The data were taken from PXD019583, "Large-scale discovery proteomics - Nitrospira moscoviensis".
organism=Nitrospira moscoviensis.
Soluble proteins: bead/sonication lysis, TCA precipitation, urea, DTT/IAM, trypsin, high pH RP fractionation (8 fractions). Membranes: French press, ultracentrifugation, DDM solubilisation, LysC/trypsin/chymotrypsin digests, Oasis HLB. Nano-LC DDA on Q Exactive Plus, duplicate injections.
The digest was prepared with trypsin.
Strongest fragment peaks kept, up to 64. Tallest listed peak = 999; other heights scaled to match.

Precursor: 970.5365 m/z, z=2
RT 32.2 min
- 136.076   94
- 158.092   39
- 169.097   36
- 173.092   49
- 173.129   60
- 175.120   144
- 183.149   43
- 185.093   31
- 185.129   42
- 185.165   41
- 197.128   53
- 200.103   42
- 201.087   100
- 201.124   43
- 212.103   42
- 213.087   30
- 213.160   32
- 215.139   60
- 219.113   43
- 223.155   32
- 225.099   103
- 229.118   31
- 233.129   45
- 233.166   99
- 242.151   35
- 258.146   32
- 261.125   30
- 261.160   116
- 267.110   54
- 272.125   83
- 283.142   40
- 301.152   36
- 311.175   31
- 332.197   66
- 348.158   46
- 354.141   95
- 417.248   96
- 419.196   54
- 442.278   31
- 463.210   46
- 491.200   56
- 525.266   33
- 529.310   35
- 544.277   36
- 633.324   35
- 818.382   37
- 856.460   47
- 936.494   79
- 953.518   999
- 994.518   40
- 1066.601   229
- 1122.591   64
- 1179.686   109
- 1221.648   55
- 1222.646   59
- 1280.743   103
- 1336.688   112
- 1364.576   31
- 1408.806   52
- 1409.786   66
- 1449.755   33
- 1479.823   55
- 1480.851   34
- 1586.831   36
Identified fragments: {"y_4": 442.278, "y_5": 529.310, "y_9": 856.460, "y_10": 953.518, "y_11": 1066.601, "y_12": 1179.686, "y_13": 1280.743, "y_14": 1408.806, "y_15": 1479.823, "b_2": 261.160, "b_3": 332.197, "y_10-NH3": 936.494, "a_2": 233.166, "internal AE-CO": 173.092, "internal SP": 185.093, "internal PV": 197.128, "internal AQ": 200.103, "internal AE": 201.087, "internal PGG": 212.103, "internal TL": 215.139, "internal FA": 219.113, "internal AEA": 272.125, "internal AQT-H2O": 283.142, "internal AQT": 301.152, "internal FAE": 348.158, "internal FAEA": 419.196}
Likeliest peptide: LFAEAQTLIPGGVNSPVRA (firm, 99%)
Mass error: +3.0 ppm | Cleavages seen: 11 of 18 | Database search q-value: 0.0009 | Protein match: Glutamate-1-semialdehyde 2,1-aminomutase (hemL, A0A0K2GJ57) | Cleavage: one end was not made by the enzyme | Order not fixed by the main ion series: L1-F2, G11-N14, P16-A19